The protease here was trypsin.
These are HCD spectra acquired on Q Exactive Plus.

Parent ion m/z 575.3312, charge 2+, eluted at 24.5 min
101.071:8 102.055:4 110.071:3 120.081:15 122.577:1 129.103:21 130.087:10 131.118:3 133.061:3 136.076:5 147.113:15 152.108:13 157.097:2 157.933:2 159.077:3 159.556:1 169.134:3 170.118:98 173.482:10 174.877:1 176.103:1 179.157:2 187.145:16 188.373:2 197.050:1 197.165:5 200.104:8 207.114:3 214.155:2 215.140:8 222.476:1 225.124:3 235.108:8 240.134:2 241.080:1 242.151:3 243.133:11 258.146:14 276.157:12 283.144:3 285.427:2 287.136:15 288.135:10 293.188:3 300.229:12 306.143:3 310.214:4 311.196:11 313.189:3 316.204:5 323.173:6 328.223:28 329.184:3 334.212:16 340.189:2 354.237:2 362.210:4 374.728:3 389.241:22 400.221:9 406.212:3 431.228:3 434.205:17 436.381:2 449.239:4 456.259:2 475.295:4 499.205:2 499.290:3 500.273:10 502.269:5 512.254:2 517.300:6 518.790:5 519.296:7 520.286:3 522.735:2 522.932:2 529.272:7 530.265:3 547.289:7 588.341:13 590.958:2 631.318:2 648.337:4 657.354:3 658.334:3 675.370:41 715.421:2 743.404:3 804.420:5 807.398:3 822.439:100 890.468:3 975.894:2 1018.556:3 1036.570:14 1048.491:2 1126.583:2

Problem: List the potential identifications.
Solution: LK(hib)FSAQLEK (90%)

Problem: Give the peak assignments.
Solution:
822.44: y7
675.37: y6
328.22: b2
389.24: y3
129.10: y1-H2O
434.21: int(FSAQ)
334.21: int(K(hib)F-CO)
147.11: y1
287.14: int(SAQ)
120.08: F immonium
1036.57: y8
258.15: y2-H2O
588.34: y5
300.23: a2
276.16: y2
311.20: b2-NH3
243.13: int(LE)
500.27: y4-NH3
130.09: y1-NH3
400.22: int(SAQL)
200.10: int(AQ)
101.07: Q immonium
235.11: int(FS)
215.14: int(LE-CO)
517.30: y4
518.79: y8++
804.42: y7-H2O
362.21: int(K(hib)F)
102.06: E immonium
449.24: int(K(hib)FS)
310.21: b2-H2O
475.30: b3
431.23: int(K(hib)FS-H2O)
1018.56: y8-H2O
242.15: int(QL)
657.35: y6-H2O
658.33: y6-NH3
743.40: b6-H2O
499.29: y4-H2O
159.08: int(SA)
207.11: int(FS-CO)
329.18: y6-H2O++
313.19: int(AQL)
225.12: int(LE-H2O)
214.16: int(QL-CO)

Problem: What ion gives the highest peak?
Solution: The peak at m/z 822.439 is y7: the last 7 residues (FSAQLEK), charge 1+.

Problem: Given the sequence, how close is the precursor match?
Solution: Theoretical m/z 575.3293; mass error +3.2 ppm.

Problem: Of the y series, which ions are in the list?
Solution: y1, y2, y3, y4, y5, y6, y7 and y8.

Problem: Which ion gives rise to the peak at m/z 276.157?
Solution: What appears at m/z 276.157 is y2, namely the last 2 residues (EK), charge 1+.